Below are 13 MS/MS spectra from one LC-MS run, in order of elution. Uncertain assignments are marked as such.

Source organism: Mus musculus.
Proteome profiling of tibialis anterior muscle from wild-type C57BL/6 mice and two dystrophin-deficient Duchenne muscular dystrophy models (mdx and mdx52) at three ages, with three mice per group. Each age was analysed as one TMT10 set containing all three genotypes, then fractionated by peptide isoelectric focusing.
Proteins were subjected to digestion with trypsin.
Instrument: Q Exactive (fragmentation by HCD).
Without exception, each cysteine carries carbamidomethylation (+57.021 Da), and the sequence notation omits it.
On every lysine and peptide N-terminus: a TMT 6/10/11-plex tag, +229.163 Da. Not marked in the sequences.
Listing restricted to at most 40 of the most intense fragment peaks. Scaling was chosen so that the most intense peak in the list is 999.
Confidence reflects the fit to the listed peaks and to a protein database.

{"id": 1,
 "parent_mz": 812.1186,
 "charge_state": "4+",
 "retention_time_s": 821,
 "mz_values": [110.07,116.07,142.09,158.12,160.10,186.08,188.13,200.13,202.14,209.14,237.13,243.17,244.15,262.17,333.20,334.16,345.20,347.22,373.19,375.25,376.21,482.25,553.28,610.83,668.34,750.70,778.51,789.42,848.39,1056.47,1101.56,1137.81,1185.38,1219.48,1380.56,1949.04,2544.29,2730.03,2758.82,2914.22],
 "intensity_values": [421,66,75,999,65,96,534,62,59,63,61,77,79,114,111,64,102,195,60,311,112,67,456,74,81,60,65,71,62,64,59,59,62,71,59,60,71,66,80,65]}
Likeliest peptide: DHEHKDDEDDSEEDYHHVPSHGR selected as M+2 - probable, 90%
Modifications: only the fixed ones; Elemental formula: C129[13C]8H197N39[15N]2O51; Species: Mus musculus; Observed mass: 3244.445 Da (M+2 peak)
Assignments:
imm H	110.07
b1	345.20
b2	482.25
y5	553.28
b6 2+	610.83
b7 2+	668.34
y7	789.42

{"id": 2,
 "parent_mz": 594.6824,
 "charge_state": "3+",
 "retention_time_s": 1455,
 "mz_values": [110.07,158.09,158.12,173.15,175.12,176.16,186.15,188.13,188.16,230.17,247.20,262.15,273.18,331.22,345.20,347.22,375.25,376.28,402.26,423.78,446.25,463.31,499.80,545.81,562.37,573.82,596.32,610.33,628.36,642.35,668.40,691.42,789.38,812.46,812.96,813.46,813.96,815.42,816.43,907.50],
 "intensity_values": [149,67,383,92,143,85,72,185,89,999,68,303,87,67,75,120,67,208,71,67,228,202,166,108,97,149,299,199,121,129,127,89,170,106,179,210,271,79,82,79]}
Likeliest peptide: TDKASEEVSK selected as M+1 - secure, 99%
Modifications: only the fixed ones; Elemental formula: C68[13C]12H136N15[15N]3O26; Species: Mus musculus; Observed mass: 1781.025 Da (M+1 peak)
Assignments:
whole tag	230.17
y3-NH3 2+	273.18
b1	331.22
y1	376.28
b3 2+	402.26
b2	446.25
y2	463.31
b6 2+	545.81
y3	562.37
b7 2+	610.33
y8 2+	668.40
y4	691.42
y6	907.50

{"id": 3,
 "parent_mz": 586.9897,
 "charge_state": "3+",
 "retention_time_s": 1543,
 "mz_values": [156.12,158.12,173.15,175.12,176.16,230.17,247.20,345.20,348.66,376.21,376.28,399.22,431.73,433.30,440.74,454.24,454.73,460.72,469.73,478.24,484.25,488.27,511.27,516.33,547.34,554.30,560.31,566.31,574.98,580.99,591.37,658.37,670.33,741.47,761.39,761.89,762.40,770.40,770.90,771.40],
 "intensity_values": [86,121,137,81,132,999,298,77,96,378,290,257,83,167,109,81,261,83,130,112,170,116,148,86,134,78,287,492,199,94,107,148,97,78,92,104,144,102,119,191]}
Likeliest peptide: DGKELEGTGK, carrying a calcium ion in place of two protons (+37.947 Da) at an undetermined site - uncertain, 40%; none of these - uncertain, 60%
Observed mass: 1757.947 Da
Assignments:
whole tag	230.17
y1	376.28
b3 2+	399.22
y2	433.30
b4-H2O 2+	454.73
b5-H2O 2+	511.27
y3-H2O	516.33
parent-H2O 3+	580.99
y4	591.37

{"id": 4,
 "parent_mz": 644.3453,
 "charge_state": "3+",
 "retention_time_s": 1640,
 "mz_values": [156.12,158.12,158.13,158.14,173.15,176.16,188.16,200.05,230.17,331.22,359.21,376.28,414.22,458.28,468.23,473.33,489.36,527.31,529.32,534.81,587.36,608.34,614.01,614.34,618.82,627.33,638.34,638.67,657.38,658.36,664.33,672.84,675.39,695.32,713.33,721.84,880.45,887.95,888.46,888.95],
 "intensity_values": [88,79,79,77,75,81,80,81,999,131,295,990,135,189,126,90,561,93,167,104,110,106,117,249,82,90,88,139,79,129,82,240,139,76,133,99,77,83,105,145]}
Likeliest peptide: EVAENCKDIK + a calcium ion in place of two protons (+37.947 Da) (site open) - probable, 90%
Species: Mus musculus; Observed mass: 1930.014 Da
Assignments:
whole tag	230.17
a1	331.22
b1	359.21
y1	376.28
b2	458.28
y2	489.36
b3	529.32
y3-NH3	587.36
parent-H2O 3+	638.34
parent-NH3 3+	638.67
b7 2+	664.33
b8 2+	721.84

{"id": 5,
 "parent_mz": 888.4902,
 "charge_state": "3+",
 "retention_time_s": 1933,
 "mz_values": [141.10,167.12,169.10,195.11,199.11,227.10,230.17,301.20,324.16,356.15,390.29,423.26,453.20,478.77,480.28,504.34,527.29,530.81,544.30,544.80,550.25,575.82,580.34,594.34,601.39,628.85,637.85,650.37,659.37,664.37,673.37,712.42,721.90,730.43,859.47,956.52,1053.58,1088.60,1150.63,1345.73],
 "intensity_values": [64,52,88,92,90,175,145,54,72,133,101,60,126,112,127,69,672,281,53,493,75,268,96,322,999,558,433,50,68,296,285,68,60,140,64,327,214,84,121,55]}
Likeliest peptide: unassigned
Observed mass: 2662.449 Da

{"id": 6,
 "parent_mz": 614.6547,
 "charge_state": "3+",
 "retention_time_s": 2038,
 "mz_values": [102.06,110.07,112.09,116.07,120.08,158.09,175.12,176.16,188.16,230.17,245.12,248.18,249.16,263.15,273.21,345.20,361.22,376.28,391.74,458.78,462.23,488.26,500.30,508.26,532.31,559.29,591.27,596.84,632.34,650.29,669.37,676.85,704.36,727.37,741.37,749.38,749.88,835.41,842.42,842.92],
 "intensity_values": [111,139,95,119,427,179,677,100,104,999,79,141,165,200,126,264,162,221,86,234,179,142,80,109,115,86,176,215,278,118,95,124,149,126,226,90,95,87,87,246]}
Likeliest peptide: DE[+14.0157]AKFECEVSR - probable, 90%
Modifications: methylation on E2; Elemental formula: C73[13C]8H130N18[15N]2O26S; Error: +1.5 ppm; Species: Mus musculus; Observed mass: 1840.942 Da
Assignments:
imm E	102.06
imm R-NH3	112.09
imm F	120.08
y1-NH3	158.09
y1	175.12
whole tag	230.17
y2-NH3	245.12
b1	345.20
y3	361.22
b4 2+	458.78
b2	488.26
b5 2+	532.31
b3	559.29
b6 2+	596.84
y5	650.29
b7 2+	676.85
b8 2+	741.37
y10 2+	749.38
y10 2+ isotope	749.88

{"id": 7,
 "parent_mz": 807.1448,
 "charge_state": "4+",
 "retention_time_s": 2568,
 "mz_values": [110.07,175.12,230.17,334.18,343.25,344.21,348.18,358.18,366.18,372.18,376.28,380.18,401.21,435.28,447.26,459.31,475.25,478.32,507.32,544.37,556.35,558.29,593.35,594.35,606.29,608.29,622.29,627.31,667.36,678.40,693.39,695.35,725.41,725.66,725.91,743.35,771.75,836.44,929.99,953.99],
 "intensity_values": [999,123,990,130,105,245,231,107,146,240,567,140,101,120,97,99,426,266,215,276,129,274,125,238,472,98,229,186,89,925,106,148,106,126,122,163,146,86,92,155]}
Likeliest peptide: NMM[+15.9949]HIQSDN[+0.9840]AYKEDYNTWMK selected as M+2 - uncertain, 60%; NMM[+15.9949]HIQ[+0.9840]SDNAYKEDYNTWMK selected as M+2 - outside chance, 15%; NMM[+15.9949]HIQSDNAYKEDYN[+0.9840]TWMK selected as M+2 - outside chance, 10%; none of these - outside chance, 15%
Species: Mus musculus; Observed mass: 3224.550 Da (M+2 peak)
Assignments (first sequence):
imm H	110.07
whole tag	230.17
b1	344.21
y1	376.28
b4 2+	380.18
a2	447.26
b2	475.25
y2	507.32
b3-CH4SO	558.29
b3	622.29
y3	693.39
b4-CH4SO	695.35
y11 2+	953.99

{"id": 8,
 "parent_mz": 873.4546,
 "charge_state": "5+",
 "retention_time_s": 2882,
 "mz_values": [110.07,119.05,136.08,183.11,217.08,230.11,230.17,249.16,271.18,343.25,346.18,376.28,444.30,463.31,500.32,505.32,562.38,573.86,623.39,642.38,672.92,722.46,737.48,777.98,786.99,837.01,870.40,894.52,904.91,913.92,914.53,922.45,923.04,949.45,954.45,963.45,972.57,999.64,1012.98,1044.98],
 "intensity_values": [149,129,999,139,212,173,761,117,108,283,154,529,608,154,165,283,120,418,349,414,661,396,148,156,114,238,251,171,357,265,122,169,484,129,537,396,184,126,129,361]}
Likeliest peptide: LTPPVQEEM[+15.9949]GHCDSVYLSEVGDTQVVVFKHEK selected as M+2 - probable, 95%
Modifications: oxidation on M9; Elemental formula: C184[13C]12H309N44[15N]3O60S2; Observed mass: 4362.237 Da (M+2 peak)
Assignments:
imm H	110.07
imm Y	136.08
internal SE	217.08
internal TQ	230.11
whole tag	230.17
b1	343.25
y1	376.28
b2	444.30
y4 2+	500.32
y2	505.32
y5 2+	573.86
y6 2+	623.39
y3	642.38
y7 2+	672.92
y8 2+	722.46
b5	737.48
y9-NH3 2+	777.98
y10 2+	837.01
b13 2+	870.40
y11 2+	894.52
b14-H2O 2+	904.91
b14 2+	913.92
y12-NH3 2+	914.53
y12 2+	923.04
b15-H2O 2+	954.45
b15 2+	963.45
y13 2+	972.57
y4	999.64
b16 2+	1044.98

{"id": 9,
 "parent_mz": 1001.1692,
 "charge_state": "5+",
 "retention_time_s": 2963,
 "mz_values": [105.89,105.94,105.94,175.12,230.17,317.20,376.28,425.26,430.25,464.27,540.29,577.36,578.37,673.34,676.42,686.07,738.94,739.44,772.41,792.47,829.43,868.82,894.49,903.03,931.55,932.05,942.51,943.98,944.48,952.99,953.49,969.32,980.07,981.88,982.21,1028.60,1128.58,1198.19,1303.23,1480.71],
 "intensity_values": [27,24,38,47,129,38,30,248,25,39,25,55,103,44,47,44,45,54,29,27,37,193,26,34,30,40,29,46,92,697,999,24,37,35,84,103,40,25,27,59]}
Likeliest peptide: AENEVGIGEPSLPSRPVVAKDPIEPPGPPTNFKVVDTTK selected as M+3 - probable, 90%
Modifications: only the fixed ones; Elemental formula: C214[13C]16H373N51[15N]4O67; Species: Mus musculus; Observed mass: 5000.810 Da (M+3 peak)
Assignments:
whole tag	230.17
y1	376.28
b2	430.25
y3	578.37
b4	673.34
y15 3+	686.07
b5	772.41
y5	792.47
b6	829.43
b21 3+	868.82
y12 2+	903.03
y13 2+	931.55
y13 2+ isotope	932.05
b7	942.51
y14 2+	980.07
b24 3+	981.88
b24 3+ isotope	982.21
y15 2+	1028.60
b9	1128.58
y18 2+	1198.19

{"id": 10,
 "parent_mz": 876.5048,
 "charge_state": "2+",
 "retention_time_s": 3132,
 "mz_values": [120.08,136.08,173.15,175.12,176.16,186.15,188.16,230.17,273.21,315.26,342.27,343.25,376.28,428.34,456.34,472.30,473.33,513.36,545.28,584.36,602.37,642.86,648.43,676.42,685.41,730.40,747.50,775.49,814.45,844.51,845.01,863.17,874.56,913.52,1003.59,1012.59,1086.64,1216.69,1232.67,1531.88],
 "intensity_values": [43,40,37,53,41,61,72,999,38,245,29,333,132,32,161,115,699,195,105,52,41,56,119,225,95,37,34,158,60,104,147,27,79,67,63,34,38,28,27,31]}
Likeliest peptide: ILGYVVEM[+15.9949]Q[+0.9840]PK - secure, 99%
Modifications: oxidation on M8 and deamidation on Q9; Elemental formula: C75[13C]8H136N14[15N]2O22S; Error: +0.3 ppm; Species: Mus musculus; Observed mass: 1750.995 Da
Assignments:
imm Y	136.08
whole tag	230.17
a1	315.26
b1	343.25
y1	376.28
a2	428.34
b2	456.34
y2	473.33
b3	513.36
y3-H2O	584.36
y3	602.37
a4	648.43
b4	676.42
y4-CH4SO	685.41
a5	747.50
b5	775.49
y5-CH4SO	814.45
parent-CH4SO 2+	844.51
parent-CH4SO 2+ isotope	845.01
b6	874.56
y6-CH4SO	913.52
y7-CH4SO	1012.59
b8-CH4SO	1086.64
y9-CH4SO	1232.67

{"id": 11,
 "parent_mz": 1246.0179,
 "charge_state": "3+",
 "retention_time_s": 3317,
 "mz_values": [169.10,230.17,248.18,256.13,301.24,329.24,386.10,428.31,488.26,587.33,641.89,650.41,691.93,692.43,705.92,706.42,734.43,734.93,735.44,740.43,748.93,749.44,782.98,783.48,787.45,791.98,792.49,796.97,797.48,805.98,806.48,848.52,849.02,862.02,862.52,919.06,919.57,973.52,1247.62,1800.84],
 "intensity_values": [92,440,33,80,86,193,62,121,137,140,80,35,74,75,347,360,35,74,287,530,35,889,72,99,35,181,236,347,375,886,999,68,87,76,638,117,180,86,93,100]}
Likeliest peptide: VVIKED[-18.0106]GTQSLIIVPASPSDSGEWTVVAQNR - outside chance, 30%; VVIKEDGT[-18.0106]QSLIIVPASPSDSGEWTVVAQNR - outside chance, 5%; none of these - favoured, 65%
Too few site-determining ions to place the modification firmly.
Observed mass: 3735.032 Da
Assignments (first sequence):
internal PA	169.10
whole tag	230.17
internal PAS	256.13
a1	301.24
b1	329.24
b2	428.31
y4	488.26
y5	587.33
b8 2+	641.89
b9 2+	705.92
b9 2+ isotope	706.42
b10-H2O 2+	740.43
b10 2+	749.44
y7	787.45
b11-H2O 2+	796.97
b11-H2O 2+ isotope	797.48
b11 2+	805.98
b11 2+ isotope	806.48
b12 2+	862.52
b13 2+	919.06
b13 2+ isotope	919.57
y8	973.52
y17	1800.84

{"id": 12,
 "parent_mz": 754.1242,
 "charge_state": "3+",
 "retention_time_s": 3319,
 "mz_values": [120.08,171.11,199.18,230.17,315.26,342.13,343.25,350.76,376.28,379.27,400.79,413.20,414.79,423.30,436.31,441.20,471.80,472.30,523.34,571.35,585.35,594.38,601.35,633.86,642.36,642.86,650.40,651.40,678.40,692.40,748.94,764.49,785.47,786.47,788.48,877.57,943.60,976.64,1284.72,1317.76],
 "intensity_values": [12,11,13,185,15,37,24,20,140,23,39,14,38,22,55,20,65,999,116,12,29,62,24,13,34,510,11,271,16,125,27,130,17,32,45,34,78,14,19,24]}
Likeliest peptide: LKGADPEDVILGAFK - favoured, 75%; none of these - outside chance, 25%
Observed mass: 2259.351 Da
Assignments:
imm F	120.08
internal LG	171.11
whole tag	230.17
a1	315.26
internal DPE	342.13
b1	343.25
b2 2+	350.76
y1	376.28
b3 2+	379.27
b4 2+	414.79
internal PEDV	441.20
b5 2+	472.30
y2	523.34
b7 2+	585.35
y3	594.38
internal KGAD	601.35
b8-H2O 2+	633.86
b8 2+	642.86
y4	651.40
b9 2+	692.40
b10 2+	748.94
y5	764.49
y6	877.57
b5	943.60
y7	976.64
b8	1284.72
y10	1317.76

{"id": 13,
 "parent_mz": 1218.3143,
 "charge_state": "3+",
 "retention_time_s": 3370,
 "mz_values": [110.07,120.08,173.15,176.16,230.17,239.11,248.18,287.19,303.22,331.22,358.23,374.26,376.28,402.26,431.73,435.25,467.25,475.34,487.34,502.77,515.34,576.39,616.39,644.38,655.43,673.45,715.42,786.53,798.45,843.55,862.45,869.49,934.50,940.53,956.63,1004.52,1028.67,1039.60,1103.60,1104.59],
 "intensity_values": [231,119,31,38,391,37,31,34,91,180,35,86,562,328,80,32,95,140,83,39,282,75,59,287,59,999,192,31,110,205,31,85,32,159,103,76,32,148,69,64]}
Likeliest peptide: TAIEAM[+15.9949]AAVFGGTQSLHTNSFDEALGLPTVK selected as M+2 - secure, 98%
Modifications: oxidation on M6; Elemental formula: C156[13C]8H262N38[15N]2O51S; Species: Mus musculus; Observed mass: 3651.921 Da (M+2 peak)
Assignments:
imm H	110.07
imm F	120.08
whole tag	230.17
internal HT	239.11
a1	303.22
b1	331.22
a2	374.26
y1	376.28
b2	402.26
y2	475.34
a3	487.34
b3	515.34
y3	576.39
a4	616.39
b4	644.38
y4-H2O	655.43
y4	673.45
b5	715.42
y5	786.53
b6-CH4SO	798.45
y6	843.55
b6	862.45
b7-CH4SO	869.49
b8-CH4SO	940.53
y7	956.63
b8	1004.52
b9-CH4SO	1039.60
b9	1103.60